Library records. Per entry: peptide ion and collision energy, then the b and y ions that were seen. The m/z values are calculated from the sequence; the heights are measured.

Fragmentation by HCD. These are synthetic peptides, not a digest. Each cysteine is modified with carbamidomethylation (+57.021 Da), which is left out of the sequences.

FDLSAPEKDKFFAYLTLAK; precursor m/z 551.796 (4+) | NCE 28
[147.113, 8] y1
[218.150, 6] y2
[263.103, 42] b2
[273.186, 2] y5^2+
[331.234, 4] y3
[354.718, 3] y6^2+
[376.187, 4] b3
[432.282, 17] y4
[463.219, 2] b4
[463.771, 3] y8^2+
[534.256, 3] b5
[537.305, 2] y9^2+
[545.366, 14] y5
[553.940, 2] b14^3+
[557.643, 27] y14^3+
[566.288, 3] b10^2+
[581.322, 14] y15^3+
[610.333, 33] y16^3+
[648.028, 96] y17^3+
[658.866, 2] y11^2+
[686.370, 90] y18^3+
[686.691, 100] b18^3+
[708.429, 20] y6
[722.914, 5] y12^2+
[779.466, 18] y7
[787.435, 2] y13^2+
[830.406, 2] b14^2+
[835.961, 36] y14^2+
[871.480, 13] y15^2+
[914.996, 30] y16^2+
[926.535, 9] y8
[1073.603, 3] y9

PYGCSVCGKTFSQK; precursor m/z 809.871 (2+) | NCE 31
[147.113, 26] y1
[261.123, 68] b2
[275.171, 17] y2
[318.145, 43] b3
[362.203, 56] y3
[478.175, 36] b4
[509.272, 32] y4
[565.208, 15] b5
[571.287, 4] y10^2+
[610.320, 45] y5
[651.302, 16] y11^2+
[664.276, 20] b6
[679.813, 93] y12^2+
[736.818, 17] b13^2+
[738.414, 10] y6
[761.345, 94] y13^2+
[795.436, 44] y7
[824.307, 10] b7
[955.467, 100] y8
[1009.423, 16] b9
[1054.535, 30] y9
[1110.471, 12] b10
[1141.567, 55] y10
[1257.539, 19] b11
[1301.598, 23] y11
[1344.571, 9] b12
[1358.619, 92] y12
[1472.630, 6] b13
[1521.682, 21] y13

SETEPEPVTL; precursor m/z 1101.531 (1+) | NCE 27
[217.082, 2] b2
[233.150, 6] y2
[318.130, 2] b3
[332.218, 1] y3
[429.271, 80] y4
[447.172, 12] b4
[544.225, 3] b5
[558.313, 2] y5
[655.366, 100] y6
[673.268, 20] b6
[770.320, 2] b7
[784.409, 4] y7
[869.389, 24] b8
[885.456, 4] y8
[970.436, 11] b9

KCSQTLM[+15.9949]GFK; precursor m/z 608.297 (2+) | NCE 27
[147.113, 29] y1
[289.133, 38] b2
[294.181, 9] y2
[351.203, 27] y3
[359.681, 1] b6^2+
[376.165, 4] b3
[433.199, 3] b7^2+
[461.710, 4] b8^2+
[498.238, 17] y4
[504.223, 6] b4
[535.244, 11] b9^2+
[544.249, 27] y9^2+
[605.271, 5] b5
[611.322, 13] y5
[712.370, 21] y6
[718.355, 11] b6
[840.428, 13] y7
[865.391, 8] b7
[922.412, 11] b8
[927.460, 74] y8
[1069.480, 17] b9
[1087.491, 100] y9

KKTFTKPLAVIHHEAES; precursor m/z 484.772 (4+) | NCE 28
[106.050, 48] y1
[129.102, 22] b2^2+
[235.092, 4] y2
[257.197, 5] b2
[358.245, 1] b3
[367.732, 10] b6^2+
[401.544, 2] y11^3+
[411.691, 1] y7^2+
[416.258, 1] b7^2+
[455.619, 1] b12^3+
[472.800, 4] b8^2+
[501.305, 9] b13^3+
[505.313, 1] b4
[508.319, 9] b9^2+
[544.319, 36] b14^3+
[557.853, 15] b10^2+
[560.630, 2] y15^3+
[567.998, 70] b15^3+
[572.231, 1] y5
[601.812, 12] y11^2+
[603.328, 4] y16^3+
[606.361, 6] b5
[611.012, 100] b16^3+
[614.395, 3] b11^2+
[682.924, 8] b12^2+
[709.290, 4] y6
[734.456, 6] b6
[751.454, 2] b13^2+
[815.975, 1] b14^2+
[822.374, 1] y7
[851.494, 1] b15^2+
[992.480, 1] y9

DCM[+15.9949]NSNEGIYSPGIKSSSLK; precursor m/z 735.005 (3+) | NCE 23
[147.113, 6] y1
[260.197, 1] y2
[276.065, 61] b2
[410.250, 1] y8^2+
[423.100, 26] b3
[458.777, 31] y9^2+
[502.293, 40] y10^2+
[521.293, 3] y5
[537.143, 13] b4
[583.824, 48] y11^2+
[624.175, 13] b5
[640.366, 7] y12^2+
[649.388, 3] y6
[668.877, 49] y13^2+
[733.398, 28] y14^2+
[738.218, 3] b6
[790.420, 48] y15^2+
[819.493, 3] y8
[833.936, 55] y16^2+
[867.261, 7] b7
[890.957, 84] y17^2+
[916.546, 22] y9
[924.282, 5] b8
[964.475, 100] y18^2+
[1003.578, 11] y10
[1037.366, 8] b9
[1166.642, 10] y11
[1200.430, 4] b10
[1287.462, 1] b11
[1336.747, 2] y13

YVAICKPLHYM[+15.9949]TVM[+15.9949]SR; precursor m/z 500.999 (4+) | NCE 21
[262.151, 1] y2
[263.139, 12] b2
[334.176, 1] b3
[368.197, 1] b6^2+
[409.186, 3] y3
[422.870, 1] y10^3+
[447.260, 1] b4
[460.204, 1] y7^2+
[464.898, 1] b11^3+
[465.569, 1] y11^3+
[473.265, 1] b8^2+
[498.581, 1] b12^3+
[508.255, 1] y4
[518.912, 3] y12^3+
[528.734, 1] y8^2+
[531.604, 1] b13^3+
[541.794, 1] b9^2+
[556.607, 4] y13^3+
[580.286, 100] y14^3+
[580.615, 98] b14^3+
[585.276, 1] y9^2+
[607.291, 1] b5
[609.302, 1] y5
[613.309, 21] y15^3+
[633.802, 6] y10^2+
[697.850, 1] y11^2+
[747.368, 1] b12^2+
[756.338, 1] y6
[777.865, 3] y12^2+
[834.407, 1] y13^2+
[919.401, 1] y7

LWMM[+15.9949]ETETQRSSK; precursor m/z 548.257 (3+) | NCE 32
[147.113, 22] y1
[300.171, 33] b2
[431.211, 4] b3
[468.741, 6] y8^2+
[533.262, 11] y9^2+
[605.337, 4] y5
[606.780, 34] y10^2+
[672.300, 100] y11^2+
[706.384, 17] y6
[765.340, 37] y12^2+
[835.427, 5] y7
[936.474, 22] y8
[1065.517, 25] y9
[1212.552, 5] y10